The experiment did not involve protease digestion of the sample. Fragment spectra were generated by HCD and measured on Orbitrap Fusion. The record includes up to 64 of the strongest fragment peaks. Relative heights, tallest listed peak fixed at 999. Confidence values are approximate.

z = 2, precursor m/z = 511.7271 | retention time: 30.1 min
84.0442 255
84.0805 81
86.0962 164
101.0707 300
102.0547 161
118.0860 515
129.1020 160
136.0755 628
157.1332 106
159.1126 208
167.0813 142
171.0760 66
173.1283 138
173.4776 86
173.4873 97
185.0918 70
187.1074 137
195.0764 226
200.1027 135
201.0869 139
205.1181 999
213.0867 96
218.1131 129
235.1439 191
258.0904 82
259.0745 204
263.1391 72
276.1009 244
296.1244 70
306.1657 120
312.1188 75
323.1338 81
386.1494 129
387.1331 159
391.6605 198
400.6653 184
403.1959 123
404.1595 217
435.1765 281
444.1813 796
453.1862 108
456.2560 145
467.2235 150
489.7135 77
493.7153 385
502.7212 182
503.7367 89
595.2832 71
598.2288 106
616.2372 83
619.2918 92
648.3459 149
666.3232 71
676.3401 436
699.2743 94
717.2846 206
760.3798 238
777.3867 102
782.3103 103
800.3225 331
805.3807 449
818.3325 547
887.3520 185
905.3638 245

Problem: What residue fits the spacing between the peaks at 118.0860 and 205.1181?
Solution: The step is 87.0321; serine (S) has residue mass 87.0320 and matches it.

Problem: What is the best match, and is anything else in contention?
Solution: QM(+15.99)QPDTTSV (99%)

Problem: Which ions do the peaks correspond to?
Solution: imm. Q-NH3 84.0442 | a1 101.0707 | y1 118.0860 | internal-PD-CO 185.0918 | y2-H2O 187.1074 | y2 205.1181 | internal-PD 213.0867 | b2-H2O 258.0904 | b2-NH3 259.0745 | b2 276.1009 | y3 306.1657 | b3-H2O 386.1494 | b3-NH3 387.1331 | b3 404.1595 | precursor-H2O 2+ 502.7212 | b5-H2O 598.2288 | b5 616.2372 | y6 619.2918 | b6-H2O 699.2743 | b6 717.2846 | b7-H2O 800.3225 | b7 818.3325 | b8-H2O 887.3520 | b8 905.3638

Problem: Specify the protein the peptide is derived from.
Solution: Dual specificity protein kinase TTK (TTK, P33981), residues 670 to 678.

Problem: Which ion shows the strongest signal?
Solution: The peak at m/z 205.1181 is the ion y2, which here means the last 2 residues (SV), charge 1+.

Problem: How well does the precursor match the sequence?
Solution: The theoretical value, m/z 511.7266, yields a relative error of +1.0 ppm.

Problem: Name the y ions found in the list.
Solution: y1, y2, y3 and y6.